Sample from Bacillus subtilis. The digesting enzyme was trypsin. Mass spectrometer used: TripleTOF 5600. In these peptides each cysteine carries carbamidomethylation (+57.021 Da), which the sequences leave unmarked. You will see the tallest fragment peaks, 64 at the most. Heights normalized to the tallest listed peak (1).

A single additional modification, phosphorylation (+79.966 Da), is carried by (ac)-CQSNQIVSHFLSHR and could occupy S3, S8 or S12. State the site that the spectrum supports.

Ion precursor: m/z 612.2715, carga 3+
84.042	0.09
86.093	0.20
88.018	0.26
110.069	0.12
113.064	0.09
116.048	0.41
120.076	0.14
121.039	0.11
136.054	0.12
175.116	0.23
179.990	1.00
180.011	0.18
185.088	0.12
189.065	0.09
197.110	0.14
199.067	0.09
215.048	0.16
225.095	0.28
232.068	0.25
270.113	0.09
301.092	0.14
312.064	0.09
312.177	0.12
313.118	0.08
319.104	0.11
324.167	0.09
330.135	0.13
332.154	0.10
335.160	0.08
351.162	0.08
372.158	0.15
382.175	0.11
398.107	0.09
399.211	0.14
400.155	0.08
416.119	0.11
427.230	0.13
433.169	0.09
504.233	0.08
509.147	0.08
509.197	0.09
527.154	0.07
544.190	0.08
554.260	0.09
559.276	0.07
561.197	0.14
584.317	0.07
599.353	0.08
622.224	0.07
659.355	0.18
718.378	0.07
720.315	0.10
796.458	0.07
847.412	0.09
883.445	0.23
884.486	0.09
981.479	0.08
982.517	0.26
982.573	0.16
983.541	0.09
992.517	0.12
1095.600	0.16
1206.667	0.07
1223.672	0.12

The observation of y7 at 883.445, y8 at 982.517 and y9 at 1095.600 is consistent with S3 and inconsistent with S8. A modification at S3 accounts for y5 at 659.355, y7 at 883.445 and y8 at 982.517, whereas one at S12 does not. Site: S3. Peptide: (ac)-CQS(ph)NQIVSHFLSHR.

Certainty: 0.99
Peak assignments: 110.069 is H immonium, 175.116 is y1, 312.177 is y2, 399.211 is y3, 659.355 is y5, 883.445 is y7, 982.517 is y8, 1095.600 is y9, 1223.672 is y10